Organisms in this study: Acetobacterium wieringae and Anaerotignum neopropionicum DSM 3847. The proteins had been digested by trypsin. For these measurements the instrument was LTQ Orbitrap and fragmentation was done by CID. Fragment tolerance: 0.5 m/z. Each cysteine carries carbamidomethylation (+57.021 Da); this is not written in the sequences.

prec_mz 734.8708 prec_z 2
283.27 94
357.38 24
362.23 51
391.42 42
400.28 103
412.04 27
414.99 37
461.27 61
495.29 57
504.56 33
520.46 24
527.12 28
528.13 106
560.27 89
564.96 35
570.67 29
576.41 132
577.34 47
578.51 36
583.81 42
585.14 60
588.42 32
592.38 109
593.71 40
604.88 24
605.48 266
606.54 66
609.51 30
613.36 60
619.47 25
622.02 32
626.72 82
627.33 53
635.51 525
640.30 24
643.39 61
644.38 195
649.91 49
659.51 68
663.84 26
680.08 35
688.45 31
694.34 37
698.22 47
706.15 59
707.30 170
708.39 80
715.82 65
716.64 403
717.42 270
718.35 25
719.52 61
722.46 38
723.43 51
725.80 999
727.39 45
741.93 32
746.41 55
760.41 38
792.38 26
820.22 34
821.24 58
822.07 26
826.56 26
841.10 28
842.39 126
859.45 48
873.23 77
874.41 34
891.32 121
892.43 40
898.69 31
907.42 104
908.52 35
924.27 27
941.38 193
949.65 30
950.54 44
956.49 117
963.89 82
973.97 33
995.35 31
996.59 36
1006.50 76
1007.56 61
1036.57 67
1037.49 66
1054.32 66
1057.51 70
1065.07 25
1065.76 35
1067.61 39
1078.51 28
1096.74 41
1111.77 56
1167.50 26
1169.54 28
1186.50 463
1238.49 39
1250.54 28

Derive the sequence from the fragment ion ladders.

Taking the precursor at m/z 734.8708 with its charge of 2+, we get a neutral mass of 1467.727 Da.

y ladder from the C-terminus, baseline water + proton = 19.018:
y2 283.27: +264.25 = possibly T + Y
y3 412.04: +128.77 = E
y5 627.33: +215.29 = possibly K/Q + S, or N + T
y6 698.22: +70.89 = A
y8 941.38: +243.16 = possibly D + K/Q, or E + N, or G + W, or R + S
y10 1167.50: +226.12 = possibly E + P, or L/I + L/I
y11 1238.49: +70.99 = A
Taking the last y ion from MH+ leaves 230.24 = possibly D + D, or E + T, or M + V

Stepping through the b ions from the N-terminus, beginning from a proton (1.007):
b ion 643.39: +642.38 = residues not identified by this step
b ion 842.39: +199.00 = possibly A + K/Q
b ion 956.49: +114.10 = N
b ion 1057.51: +101.02 = T
b ion 1186.50: +128.99 = E
From the final b ion to the whole peptide (MH+ minus water): 264.22 = possibly T + Y

b 643.39 plus y 941.38 differs from the neutral mass plus two protons by 115.03 = D
b 643.39 plus y 698.22 differs from the neutral mass plus two protons by 128.13 = K/Q

Result: (230.24 Da)A(226.12 Da)D(K/Q)ANTE(264.25 Da), incomplete where a mass is shown.

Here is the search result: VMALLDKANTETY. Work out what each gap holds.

VM accounts for the 230.24 gap (calc. 230.109).
LL accounts for the 226.12 gap (calc. 226.168).
TY accounts for the 264.25 gap (calc. 264.111).
The whole peptide comes to 1467.728 Da, against 1467.727 measured.

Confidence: 99%
Peak annotations:
- 283.27: y2
- 412.04: y3
- 627.33: y5
- 698.22: y6
- 941.38: y8
- 1167.50: y10
- 1238.49: y11
- 643.39: b6
- 842.39: b8
- 956.49: b9
- 1057.51: b10
- 1186.50: b11
- 644.38: b12²⁺
- 1169.54: b11-NH3
- 635.51: b12-H2O²⁺
- 528.13: b5 or y9²⁺
- 725.80: p-H2O²⁺